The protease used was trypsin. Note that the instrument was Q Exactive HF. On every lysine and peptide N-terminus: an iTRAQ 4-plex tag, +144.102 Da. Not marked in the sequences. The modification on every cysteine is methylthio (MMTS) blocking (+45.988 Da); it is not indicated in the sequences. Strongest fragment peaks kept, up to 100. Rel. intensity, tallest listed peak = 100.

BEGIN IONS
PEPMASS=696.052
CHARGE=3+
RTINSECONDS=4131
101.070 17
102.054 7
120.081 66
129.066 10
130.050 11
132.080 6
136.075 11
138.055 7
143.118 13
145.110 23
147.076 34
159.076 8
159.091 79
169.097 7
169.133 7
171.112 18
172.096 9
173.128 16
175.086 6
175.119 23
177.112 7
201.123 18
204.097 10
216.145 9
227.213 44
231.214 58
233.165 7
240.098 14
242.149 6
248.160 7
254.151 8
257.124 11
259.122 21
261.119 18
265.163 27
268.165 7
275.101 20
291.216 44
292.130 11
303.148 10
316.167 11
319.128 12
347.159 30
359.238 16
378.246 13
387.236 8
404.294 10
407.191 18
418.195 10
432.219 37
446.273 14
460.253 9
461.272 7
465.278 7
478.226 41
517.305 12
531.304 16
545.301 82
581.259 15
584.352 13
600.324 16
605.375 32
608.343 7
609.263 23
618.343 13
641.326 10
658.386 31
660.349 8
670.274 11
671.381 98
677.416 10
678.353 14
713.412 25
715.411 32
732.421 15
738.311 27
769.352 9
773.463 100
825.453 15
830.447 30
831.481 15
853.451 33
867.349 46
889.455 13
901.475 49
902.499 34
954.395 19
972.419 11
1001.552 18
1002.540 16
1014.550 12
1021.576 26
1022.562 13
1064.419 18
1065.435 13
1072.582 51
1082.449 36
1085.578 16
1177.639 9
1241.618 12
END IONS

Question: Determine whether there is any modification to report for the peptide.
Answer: Yes, report deamidation on N7.

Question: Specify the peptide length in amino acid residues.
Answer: Length: 19 residues.

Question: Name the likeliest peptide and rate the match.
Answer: SAELIGN(deam)AIANNPAFVALR, 99%

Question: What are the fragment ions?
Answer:
102.054  E immonium
120.081  F immonium
145.110  tag ion
175.119  y1
316.167  internal PAF
359.238  y3
387.236  y7 2+
432.219  b3
517.305  a4
545.301  b4
605.375  y5
658.386  b5
715.411  b6
773.463  y7
830.447  b7
901.475  b8
1001.552  y9
1014.550  b9
1072.582  y10
1085.578  b10

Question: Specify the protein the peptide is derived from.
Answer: Prohibitin (TRITD_1Av1G208300, A0A9R0QGX1, Triticum turgidum), residues 271 to 289; number of other genes with the same peptide: 4.

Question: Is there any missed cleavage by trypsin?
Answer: The peptide contains none.

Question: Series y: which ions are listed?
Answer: y1, y3, y5, y7, y9 and y10.

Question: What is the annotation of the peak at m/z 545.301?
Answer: At m/z 545.301 the ion is b4, which denotes the first 4 residues (SAEL), charge 1+.